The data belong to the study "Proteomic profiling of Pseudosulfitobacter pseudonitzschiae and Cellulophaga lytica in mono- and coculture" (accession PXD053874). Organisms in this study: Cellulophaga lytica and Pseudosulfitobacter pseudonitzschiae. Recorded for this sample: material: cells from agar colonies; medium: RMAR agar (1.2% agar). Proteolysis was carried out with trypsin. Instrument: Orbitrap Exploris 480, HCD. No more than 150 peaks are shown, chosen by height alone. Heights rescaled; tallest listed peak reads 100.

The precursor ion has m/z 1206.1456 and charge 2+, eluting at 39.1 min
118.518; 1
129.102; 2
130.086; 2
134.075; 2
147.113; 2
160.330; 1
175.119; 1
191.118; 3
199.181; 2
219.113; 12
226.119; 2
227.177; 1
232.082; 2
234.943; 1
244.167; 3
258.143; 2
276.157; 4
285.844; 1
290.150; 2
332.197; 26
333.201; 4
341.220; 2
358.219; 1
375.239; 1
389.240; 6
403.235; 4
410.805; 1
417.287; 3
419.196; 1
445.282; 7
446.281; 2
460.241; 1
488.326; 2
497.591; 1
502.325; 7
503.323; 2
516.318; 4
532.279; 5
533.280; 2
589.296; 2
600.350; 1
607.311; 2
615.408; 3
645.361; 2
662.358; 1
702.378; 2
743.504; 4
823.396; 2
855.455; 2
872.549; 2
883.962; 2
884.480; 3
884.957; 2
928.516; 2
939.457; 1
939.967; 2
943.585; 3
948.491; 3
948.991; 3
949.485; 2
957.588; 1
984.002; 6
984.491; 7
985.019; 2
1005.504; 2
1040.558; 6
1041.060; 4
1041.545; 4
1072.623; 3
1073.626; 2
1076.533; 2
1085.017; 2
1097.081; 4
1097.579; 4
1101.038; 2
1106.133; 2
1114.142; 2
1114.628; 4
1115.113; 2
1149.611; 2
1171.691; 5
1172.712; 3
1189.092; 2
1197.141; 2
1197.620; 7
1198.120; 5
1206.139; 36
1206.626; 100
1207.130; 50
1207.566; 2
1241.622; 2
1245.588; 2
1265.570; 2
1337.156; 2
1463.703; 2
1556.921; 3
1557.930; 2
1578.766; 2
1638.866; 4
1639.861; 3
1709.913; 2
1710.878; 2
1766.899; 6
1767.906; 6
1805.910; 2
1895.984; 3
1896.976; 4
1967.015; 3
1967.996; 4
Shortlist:
- AFLIAEGAN[-17.0265]GPTDVEAEKILLEK, probability 0.70
- other, probability 0.30
Peaks accounted for:
147.113,y1 +K
276.157,y2 +E
389.240,y3 +L
502.325,y4 +L
615.408,y5 +I
743.504,y6 +K
872.549,y7 +E
943.585,y8 +A
1072.623,y9 +E
1171.691,y10 +V
1638.866,y15
1709.913,y16 +A
855.455,y16(2+)
1766.899,y17 +G
883.962,y17(2+)
1895.984,y18 +E
948.491,y18(2+)
1967.015,y19 +A
984.002,y19(2+)
1040.558,y20(2+) +I
1097.081,y21(2+) +L
219.113,b2 +AF
332.197,b3 +L
445.282,b4 +I
516.318,b5 +A
645.361,b6 +E
702.378,b7 +G
129.102,y1-H2O
130.086,y1-NH3
258.143,y2-H2O
939.967,y18-NH3(2+)
191.118,a2
417.287,a4
488.326,a5
1197.141,precursor-H2O(2+)
1197.620,precursor-NH3(2+)
1206.139,precursor(2+)
199.181,internal LI-CO
227.177,internal LI
333.201,b3+i
446.281,b4+i
948.991,y18(2+)+i
949.485,y18(2+)+2i
1041.060,y20(2+)+i
1073.626,y9+i
1097.579,y21(2+)+i
1198.120,precursor-NH3(2+)+i
1639.861,y15+i
1767.906,y17+i
1896.976,y18+i